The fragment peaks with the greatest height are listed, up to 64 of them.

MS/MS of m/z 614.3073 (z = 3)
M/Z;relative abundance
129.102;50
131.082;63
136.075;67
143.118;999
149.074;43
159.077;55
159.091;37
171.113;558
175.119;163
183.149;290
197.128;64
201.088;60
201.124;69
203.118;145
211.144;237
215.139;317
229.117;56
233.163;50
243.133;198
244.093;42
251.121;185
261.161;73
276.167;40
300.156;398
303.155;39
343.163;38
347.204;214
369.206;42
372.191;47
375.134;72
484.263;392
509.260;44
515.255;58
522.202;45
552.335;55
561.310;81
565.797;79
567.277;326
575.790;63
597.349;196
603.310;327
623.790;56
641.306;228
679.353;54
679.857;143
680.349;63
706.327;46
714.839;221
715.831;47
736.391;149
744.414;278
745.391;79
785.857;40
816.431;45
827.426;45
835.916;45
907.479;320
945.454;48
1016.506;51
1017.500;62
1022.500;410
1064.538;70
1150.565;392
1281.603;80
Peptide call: AVEIFMQDYFLHATR 99%
Monoisotopic mass: 1839.8978 Da
Cleavages seen: 13 of 14
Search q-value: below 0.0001
Marked peaks:
mz,ion
136.075,Y immonium
143.118,a2
171.113,b2
175.119,y1
201.124,int VE-CO
215.139,int EI-CO
229.117,int VE
233.163,int IF-CO
243.133,int EI
244.093,int QD
261.161,int IF
276.167,y2
300.156,b3
347.204,y3
375.134,int MQD
484.263,y4
522.202,int FMQD
567.277,y9-NH3²⁺
575.790,y9²⁺
597.349,y5
641.306,y10²⁺
706.327,y11-NH3²⁺
714.839,y11²⁺
744.414,y6
907.479,y7
1022.500,y8
1150.565,y9
1281.603,y10

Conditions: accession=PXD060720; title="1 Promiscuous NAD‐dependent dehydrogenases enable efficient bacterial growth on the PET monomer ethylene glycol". Sample from Paracoccus denitrificans SD1. Cell pellets lysed in detergent with heat and sonication, reduced (TCEP), alkylated (iodoacetamide), SP3 cleanup and tryptic digest, C18 desalting; nanoLC C18 reversed-phase, Orbitrap, data-independent acquisition. Conditions of this sample: material: cells. Digestion: trypsin. Instrument: Orbitrap Exploris 480 (fragmentation by HCD).